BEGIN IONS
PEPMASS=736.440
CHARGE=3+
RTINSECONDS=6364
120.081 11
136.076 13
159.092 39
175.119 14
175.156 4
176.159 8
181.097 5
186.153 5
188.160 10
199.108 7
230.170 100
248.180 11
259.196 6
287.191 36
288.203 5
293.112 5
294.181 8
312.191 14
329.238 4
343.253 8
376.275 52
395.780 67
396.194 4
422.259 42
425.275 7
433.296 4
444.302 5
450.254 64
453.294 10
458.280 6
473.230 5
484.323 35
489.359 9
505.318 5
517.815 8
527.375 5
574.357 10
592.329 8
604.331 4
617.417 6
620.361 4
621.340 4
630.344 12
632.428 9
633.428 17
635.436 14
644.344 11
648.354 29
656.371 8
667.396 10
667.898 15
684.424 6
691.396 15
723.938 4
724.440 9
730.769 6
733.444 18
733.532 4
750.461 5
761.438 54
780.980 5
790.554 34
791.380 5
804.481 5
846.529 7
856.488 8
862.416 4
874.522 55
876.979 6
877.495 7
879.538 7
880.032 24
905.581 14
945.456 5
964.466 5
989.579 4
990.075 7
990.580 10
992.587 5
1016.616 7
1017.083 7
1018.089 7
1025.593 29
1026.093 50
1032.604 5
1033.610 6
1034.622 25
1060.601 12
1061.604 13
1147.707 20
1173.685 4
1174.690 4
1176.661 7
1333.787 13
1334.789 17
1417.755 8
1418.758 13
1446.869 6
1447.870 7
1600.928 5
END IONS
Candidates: {"[TMT6plex]-GYPTLLWIEDGK[TMT6plex]K[TMT6plex]": "99%"}
PTMs: a TMT 6/10/11-plex tag on the N-terminus, a TMT 6/10/11-plex tag on K12 and a TMT 6/10/11-plex tag on K13
Molecular formula: C96[13C]12H170N19[15N]3O26
Theoretical neutral mass: 2206.2970 Da
Protein: Thioredoxin domain-containing protein 5 homolog (prtp, Q9VYV3)
Residues: 238-250
Residues the ladder does not order: P3-T4
Fragment ions:
- 136.076: imm(Y)
- 159.092: imm(W)
- 181.097: int(PT-H2O)
- 199.108: int(PT)
- 230.170: intact tag
- 259.196: a1
- 287.191: b1
- 294.181: int(PTL-H2O)
- 312.191: int(PTL)
- 376.275: y1
- 395.780: y3++
- 422.259: a2
- 425.275: int(PTLL)
- 450.254: b2
- 453.294: y4++
- 517.815: y5++
- 574.357: y6++
- 620.361: a4
- 630.344: b4-H2O
- 648.354: b4
- 667.396: y7++
- 667.898: y7++ iso1
- 723.938: y8++
- 724.440: int(PTLLWI)
- 730.769: precursor-NH3+++
- 733.444: a5
- 733.532: y2
- 761.438: b5
- 790.554: y3
- 846.529: a6
- 874.522: b6
- 879.538: y11++
- 905.581: y4
- 1016.616: y5-H2O
- 1032.604: a7
- 1033.610: a7 iso1
- 1034.622: y5
- 1060.601: b7
- 1061.604: b7 iso1
- 1147.707: y6
- 1173.685: b8
- 1174.690: b8 iso1
- 1333.787: y7
- 1334.789: y7 iso1
- 1417.755: b10
- 1418.758: b10 iso1
- 1446.869: y8
- 1447.870: y8 iso1

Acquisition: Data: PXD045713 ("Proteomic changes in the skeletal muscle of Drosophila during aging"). The material is from Drosophila melanogaster. Recorded for this sample: run type: fraction series; strain: w1118; material: thorax (skeletal muscle), male; mixed conditions: age 1 week and 8 weeks; fraction: 7. The peptides result from digestion with trypsin. Fragment spectra were generated by HCD and measured on Orbitrap Fusion.